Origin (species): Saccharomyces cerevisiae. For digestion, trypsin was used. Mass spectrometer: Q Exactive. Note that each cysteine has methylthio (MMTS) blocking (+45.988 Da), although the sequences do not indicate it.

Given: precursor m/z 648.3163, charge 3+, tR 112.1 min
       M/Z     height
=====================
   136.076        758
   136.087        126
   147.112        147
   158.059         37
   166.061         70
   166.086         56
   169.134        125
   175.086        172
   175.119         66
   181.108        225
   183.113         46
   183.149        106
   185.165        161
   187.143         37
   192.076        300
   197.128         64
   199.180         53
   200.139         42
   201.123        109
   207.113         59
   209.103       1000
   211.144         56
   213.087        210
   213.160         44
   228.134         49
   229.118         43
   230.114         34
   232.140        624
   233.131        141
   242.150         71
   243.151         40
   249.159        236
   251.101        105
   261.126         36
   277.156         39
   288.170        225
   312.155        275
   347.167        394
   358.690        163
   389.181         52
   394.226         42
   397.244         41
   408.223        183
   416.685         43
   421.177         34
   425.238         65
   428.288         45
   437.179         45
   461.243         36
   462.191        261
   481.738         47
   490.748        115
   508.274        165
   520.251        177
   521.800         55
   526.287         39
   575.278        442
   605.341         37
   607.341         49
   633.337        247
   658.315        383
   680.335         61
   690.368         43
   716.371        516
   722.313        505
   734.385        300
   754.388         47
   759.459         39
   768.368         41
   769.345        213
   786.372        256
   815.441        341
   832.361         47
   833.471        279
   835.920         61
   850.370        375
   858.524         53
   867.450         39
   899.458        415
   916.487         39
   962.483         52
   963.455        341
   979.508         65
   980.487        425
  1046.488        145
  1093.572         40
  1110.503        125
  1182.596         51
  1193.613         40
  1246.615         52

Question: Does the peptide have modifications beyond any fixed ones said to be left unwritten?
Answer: Yep: oxidation on M9 and oxidation on M12.

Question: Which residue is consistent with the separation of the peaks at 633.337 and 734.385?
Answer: The separation is 101.048, consistent with threonine (T) at residue mass 101.048.

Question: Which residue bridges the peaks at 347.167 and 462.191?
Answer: The peaks are 115.024 apart, matching aspartate (D) with residue mass 115.027.

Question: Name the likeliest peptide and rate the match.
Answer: AHPDVLTVM(+15.99)LQM(+15.99)LDDGR
Conf.: firm, 99%

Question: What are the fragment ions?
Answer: 175.119 = y1, 181.108 = a2, 183.113 = internal TV-18, 185.165 = internal VL-28, 201.123 = internal TV, 209.103 = b2, 213.087 = internal PD, 213.160 = internal VL, 229.118 = internal LD, 232.140 = y2, 233.131 = internal M(+15.99)L-28, 242.150 = internal LQ, 261.126 = internal M(+15.99)L, 312.155 = internal PDV, 347.167 = y3, 358.690 = b7-18^2, 408.223 = b8-18^2, 416.685 = y7-18^2, 425.238 = internal PDVL, 461.243 = internal LTVM(+15.99), 462.191 = y4, 481.738 = b9-18^2, 490.748 = b9^2, 520.251 = b5, 526.287 = internal PDVLT, 575.278 = y5, 605.341 = a6, 633.337 = b6, 658.315 = y6-64, 716.371 = b7-18, 722.313 = y6, 734.385 = b7, 786.372 = y7-64, 815.441 = b8-18, 832.361 = y7-18, 850.370 = y7, 899.458 = y8-64, 916.487 = b9-64, 962.483 = b9-18, 963.455 = y8, 980.487 = b9, 1046.488 = y9-64, 1093.572 = b10, 1246.615 = y11-64